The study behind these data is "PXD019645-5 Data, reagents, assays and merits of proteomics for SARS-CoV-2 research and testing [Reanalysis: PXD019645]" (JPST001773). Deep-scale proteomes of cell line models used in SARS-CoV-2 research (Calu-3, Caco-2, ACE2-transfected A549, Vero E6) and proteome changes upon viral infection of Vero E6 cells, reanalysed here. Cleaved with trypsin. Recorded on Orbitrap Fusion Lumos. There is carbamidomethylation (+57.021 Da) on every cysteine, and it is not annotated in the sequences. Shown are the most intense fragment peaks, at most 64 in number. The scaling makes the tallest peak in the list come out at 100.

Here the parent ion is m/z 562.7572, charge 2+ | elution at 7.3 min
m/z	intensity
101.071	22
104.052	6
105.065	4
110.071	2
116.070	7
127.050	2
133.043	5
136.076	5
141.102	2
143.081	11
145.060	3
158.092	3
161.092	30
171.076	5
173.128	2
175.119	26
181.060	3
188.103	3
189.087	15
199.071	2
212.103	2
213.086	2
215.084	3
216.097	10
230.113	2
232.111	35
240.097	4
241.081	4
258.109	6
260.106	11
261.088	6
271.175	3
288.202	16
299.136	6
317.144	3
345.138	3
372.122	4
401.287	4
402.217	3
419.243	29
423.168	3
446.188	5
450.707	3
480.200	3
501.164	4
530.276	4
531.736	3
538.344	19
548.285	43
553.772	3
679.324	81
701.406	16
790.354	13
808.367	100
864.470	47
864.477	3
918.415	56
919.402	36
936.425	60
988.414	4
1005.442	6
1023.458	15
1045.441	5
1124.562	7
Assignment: TSQEMEMLR 0.99
Modifications: none
Elemental formula: C44H77N13O17S2
Precursor mass error: -0.3 ppm
Intensity explained: 73%
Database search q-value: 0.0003
Stretches of unproven order: none
Fragment ions: {"y1": 175.119, "y2": 288.202, "y3": 419.243, "y4": 548.285, "y5": 679.324, "y6": 808.367, "y7": 936.425, "y8": 1023.458, "b2": 189.087, "b3": 317.144, "b4": 446.188, "y1-17": 158.092, "y2-17": 271.175, "y3-17": 402.217, "y4-18": 530.276, "y6-18": 790.354, "y7-18": 918.415, "y7-17": 919.402, "y8-18": 1005.442, "b2-18": 171.076, "b3-18": 299.136, "a2": 161.092, "internal-SQ-28": 188.103, "internal-SQ": 216.097, "internal-QE-28": 230.113, "internal-QE-18": 240.097, "internal-QE": 258.109, "internal-EM": 261.088, "internal-SQE": 345.138, "immonium Q": 101.071, "immonium M": 104.052}